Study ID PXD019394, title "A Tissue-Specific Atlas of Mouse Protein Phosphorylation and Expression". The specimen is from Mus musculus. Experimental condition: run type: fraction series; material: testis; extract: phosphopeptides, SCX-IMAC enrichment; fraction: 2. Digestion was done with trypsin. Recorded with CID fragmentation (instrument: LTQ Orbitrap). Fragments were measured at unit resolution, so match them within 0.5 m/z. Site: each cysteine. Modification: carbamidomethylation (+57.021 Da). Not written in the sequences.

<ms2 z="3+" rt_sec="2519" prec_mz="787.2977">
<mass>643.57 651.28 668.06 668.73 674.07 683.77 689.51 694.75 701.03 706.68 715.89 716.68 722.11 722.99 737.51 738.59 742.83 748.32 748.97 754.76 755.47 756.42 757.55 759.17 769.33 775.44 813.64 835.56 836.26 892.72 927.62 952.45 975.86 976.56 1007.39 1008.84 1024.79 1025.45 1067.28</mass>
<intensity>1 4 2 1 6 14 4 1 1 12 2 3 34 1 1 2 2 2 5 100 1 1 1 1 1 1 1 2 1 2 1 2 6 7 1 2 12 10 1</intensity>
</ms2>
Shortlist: {"SGS(+79.97)PS(+79.97)DNS(+79.97)GAEEMEVSLAKPK": "30%", "S(+79.97)GSPS(+79.97)DNS(+79.97)GAEEMEVSLAKPK": "15%", "SGS(+79.97)PS(+79.97)DNSGAEEMEVS(+79.97)LAKPK": "10%", "S(+79.97)GSPS(+79.97)DNSGAEEMEVS(+79.97)LAKPK": "5%", "something unlisted": "40%"}
Annotation, assuming the first: 835.56 -> y15 2+ | 1024.79 -> y18 2+ | 683.77 -> y18 3+ | 975.86 -> y18-H3PO4 2+ | 754.76 -> p-H3PO4 3+